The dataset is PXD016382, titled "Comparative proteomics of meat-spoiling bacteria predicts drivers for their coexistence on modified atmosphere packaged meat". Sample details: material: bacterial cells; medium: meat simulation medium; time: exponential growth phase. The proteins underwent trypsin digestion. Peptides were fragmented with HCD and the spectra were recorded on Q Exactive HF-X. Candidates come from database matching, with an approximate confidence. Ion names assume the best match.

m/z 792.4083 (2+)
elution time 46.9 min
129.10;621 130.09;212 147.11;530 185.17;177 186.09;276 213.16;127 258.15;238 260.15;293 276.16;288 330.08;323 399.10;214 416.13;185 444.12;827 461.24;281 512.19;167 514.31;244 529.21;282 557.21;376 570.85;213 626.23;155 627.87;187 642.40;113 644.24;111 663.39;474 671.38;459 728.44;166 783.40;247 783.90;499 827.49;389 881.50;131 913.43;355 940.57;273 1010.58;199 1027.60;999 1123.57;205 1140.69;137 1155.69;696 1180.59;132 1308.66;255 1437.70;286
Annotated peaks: 147.11 = y1, 1437.70 = b12, 130.09 = y1-NH3, 783.40 = prec-H2O++, 783.90 = prec-NH3++
What it could be:
1) VEELFAEVYKNDK (about even)